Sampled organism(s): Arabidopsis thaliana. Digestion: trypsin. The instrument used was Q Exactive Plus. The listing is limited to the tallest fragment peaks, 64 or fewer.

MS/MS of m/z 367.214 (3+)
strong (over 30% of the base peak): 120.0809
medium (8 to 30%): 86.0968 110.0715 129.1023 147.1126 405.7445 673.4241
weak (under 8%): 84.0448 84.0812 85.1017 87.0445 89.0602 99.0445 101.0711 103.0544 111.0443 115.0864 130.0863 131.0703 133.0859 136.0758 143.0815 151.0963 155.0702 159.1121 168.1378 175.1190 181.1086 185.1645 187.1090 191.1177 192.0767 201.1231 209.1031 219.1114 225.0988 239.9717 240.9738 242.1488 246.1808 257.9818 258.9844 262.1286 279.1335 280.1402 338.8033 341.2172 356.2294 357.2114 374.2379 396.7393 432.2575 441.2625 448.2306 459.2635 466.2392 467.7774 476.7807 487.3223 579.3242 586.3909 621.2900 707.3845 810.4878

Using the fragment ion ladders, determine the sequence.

Given a precursor m/z of 367.214 and a charge of 3+, the neutral mass equals 1098.620 Da.

y-ion ladder, read starting at the C-terminus, from H2O plus a proton (19.018):
y1 147.1126: +128.0948 = K
y2 246.1808: +99.0682 = V
y3 374.2379: +128.0571 = Q
y4 487.3223: +113.0844 = L/I
y5 586.3909: +99.0686 = V
y6 673.4241: +87.0332 = S
y7 810.4878: +137.0637 = H
What is left from the last y ion to MH+: 289.14 = a gap, not read here

From these steps alone: [gap 289.14]HSVLQVK. I and L are not distinguished.

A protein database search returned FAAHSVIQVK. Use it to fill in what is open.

The gap of 289.14 is FAA, calculated 289.143.
The peptide's calculated mass is 1098.619 Da.

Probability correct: 99%
Explained peaks: 147.1126 (y1); 246.1808 (y2); 374.2379 (y3); 487.3223 (y4); 586.3909 (y5); 673.4241 (y6); 810.4878 (y7); 405.7445 (y7 2+); 441.2625 (y8 2+); 476.7807 (y9 2+); 219.1114 (b2); 129.1023 (y1-H2O); 130.0863 (y1-NH3); 356.2294 (y3-H2O); 357.2114 (y3-NH3); 396.7393 (y7-H2O 2+); 432.2575 (y8-H2O 2+); 467.7774 (y9-H2O 2+); 191.1177 (a2); 115.0864 (int AA-CO); 143.0815 (int AA); 159.1121 (int SV-CO); 181.1086 (int AH-CO); 187.1090 (int SV); 209.1031 (int AH); 225.0988 (int HS); 242.1488 (int IQ); 280.1402 (int AAH); 341.2172 (int VIQ); 84.0448 (imm(Q-NH3)); 84.0812 (imm(K-NH3)); 86.0968 (imm(L/I)); 101.0711 (imm(Q)); 110.0715 (imm(H)); 120.0809 (imm(F))